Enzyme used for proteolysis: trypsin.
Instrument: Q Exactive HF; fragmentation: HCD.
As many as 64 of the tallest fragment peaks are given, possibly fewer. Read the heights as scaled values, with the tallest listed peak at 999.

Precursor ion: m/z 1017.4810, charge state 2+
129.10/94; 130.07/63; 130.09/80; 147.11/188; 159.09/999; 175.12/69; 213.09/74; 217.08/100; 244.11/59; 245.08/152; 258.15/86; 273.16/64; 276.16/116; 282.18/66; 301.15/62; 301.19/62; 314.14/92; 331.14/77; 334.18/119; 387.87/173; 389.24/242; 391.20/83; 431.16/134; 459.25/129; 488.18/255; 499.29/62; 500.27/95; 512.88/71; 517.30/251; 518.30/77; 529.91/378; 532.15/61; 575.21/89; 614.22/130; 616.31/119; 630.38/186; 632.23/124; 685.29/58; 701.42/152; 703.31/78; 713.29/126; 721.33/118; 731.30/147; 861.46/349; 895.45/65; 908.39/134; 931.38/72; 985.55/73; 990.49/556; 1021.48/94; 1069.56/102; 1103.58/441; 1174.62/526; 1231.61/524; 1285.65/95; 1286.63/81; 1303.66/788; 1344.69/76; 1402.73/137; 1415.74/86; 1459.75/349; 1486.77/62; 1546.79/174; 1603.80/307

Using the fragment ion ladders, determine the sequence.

The precursor is at m/z 1017.4810, its charge is 2+, and its neutral mass is 2032.947 Da.

The y series goes from the C-terminus, and its starting value is water plus a proton (19.018):
y1 147.11: +128.09 = K
y2 276.16: +129.05 = E
y3 389.24: +113.08 = L/I
y4 517.30: +128.06 = Q
y5 630.38: +113.08 = L/I
y6 701.42: +71.04 = A
y7 861.46: +160.04 = C(+57.02)
y8 990.49: +129.03 = E
y9 1103.58: +113.09 = L/I
y10 1174.62: +71.04 = A
y11 1303.66: +129.04 = E
y12 1402.73: +99.07 = V
y13 1459.75: +57.02 = G
y14 1546.79: +87.04 = S
y15 1603.80: +57.01 = G
From the last y ion to the intact peptide (MH+): 430.15 = an unassigned stretch

b series, N-terminal end first, starting from the mass of a proton (1.007):
b2 245.08: +244.07 = a gap, perhaps D + E, or M(+15.99) + P
b3 431.16: +186.08 = W
b4 488.18: +57.02 = G
b5 575.21: +87.03 = S
b6 632.23: +57.02 = G
b7 731.30: +99.07 = V
b9 931.38: +200.08 = a gap, perhaps A + E

Sequence with mass gaps: (244.07 Da)WGSGVEALEC(cam)ALQLEK. Leu and Ile weigh the same, so both are written L.

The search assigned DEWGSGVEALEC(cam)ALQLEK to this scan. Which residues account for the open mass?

DE weighs 244.070, for the gap of 244.07.
The peptide's calculated mass is 2032.941 Da.

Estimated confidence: near certain, 99%
Annotated peaks:
129.10,y(1)-H2O
130.09,y(1)-NH3
147.11,y(1)
159.09,immonium W
217.08,a(2)
244.11,internal WG
245.08,b(2)
258.15,y(2)-H2O
276.16,y(2)
301.15,internal GSGV
331.14,internal WGS
389.24,y(3)
431.16,b(3)
488.18,b(4)
499.29,y(4)-H2O
500.27,y(4)-NH3
517.30,y(4)
575.21,b(5)
614.22,b(6)-H2O
630.38,y(5)
632.23,b(6)
701.42,y(6)
703.31,a(7)
713.29,b(7)-H2O
731.30,b(7)
861.46,y(7)
895.45,y(16)²⁺
931.38,b(9)
990.49,y(8)
1103.58,y(9)
1174.62,y(10)
1285.65,y(11)-H2O
1286.63,y(11)-NH3
1303.66,y(11)
1402.73,y(12)
1459.75,y(13)
1546.79,y(14)
1603.80,y(15)